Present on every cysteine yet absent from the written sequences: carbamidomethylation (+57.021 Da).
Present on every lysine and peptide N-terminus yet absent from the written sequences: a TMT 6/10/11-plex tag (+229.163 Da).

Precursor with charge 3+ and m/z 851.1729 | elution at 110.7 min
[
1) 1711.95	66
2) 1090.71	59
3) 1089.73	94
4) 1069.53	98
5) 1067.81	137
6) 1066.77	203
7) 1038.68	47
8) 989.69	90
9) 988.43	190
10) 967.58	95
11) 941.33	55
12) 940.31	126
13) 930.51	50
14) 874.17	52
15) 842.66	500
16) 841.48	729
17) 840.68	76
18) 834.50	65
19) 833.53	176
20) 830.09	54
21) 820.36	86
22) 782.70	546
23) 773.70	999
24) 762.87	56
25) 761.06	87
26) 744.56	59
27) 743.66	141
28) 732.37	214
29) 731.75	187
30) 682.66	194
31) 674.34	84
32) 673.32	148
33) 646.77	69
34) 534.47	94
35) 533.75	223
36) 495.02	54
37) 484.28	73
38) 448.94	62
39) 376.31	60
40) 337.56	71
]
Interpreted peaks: y1 +K (376.31), y4 +PTV (673.32), y4++ (337.56), y6 +PA (841.48), y7++ +F (495.02), y8 +T (1089.73), y12++ (743.66), b7++ (448.94), b8 +A (967.58), b8++ (484.28), b9 +V (1066.77), b9++ (533.75), b11++ +PE (646.77), b12++ +A (682.66), b13++ +V (732.37), b14++ +T (782.70), b14-H2O++ (773.70), a9 (1038.68), b17++ or y17-H2O++ (940.31), y7 or b18++ (988.43), y4 iso1 (674.34), y6 iso1 (842.66), b9 iso1 (1067.81), y8 iso1 (1090.71)
Best hit: RTPAAAVAVPEAVTFPAPTVK
Probability correct: 0.99
Monoisotopic mass: 2550.4939 Da
Precursor mass error: +1.1 ppm
Cleavages seen: 10 of 20
Observed mass: 2550.497 Da
Order not fixed by the main ion series: R1-V7, P10-E11, P16-A17, P18-V20

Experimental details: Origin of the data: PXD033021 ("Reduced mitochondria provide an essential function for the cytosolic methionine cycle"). This one is from Paratrimastix pyriformis. Conditions of this sample: material: cells; tmt channels: differential centrifugation subcellular fractions (LOPIT). The protease here was trypsin. Instrument = Orbitrap Fusion; fragmentation = CID. Fragment m/z values are accurate only to about 0.5.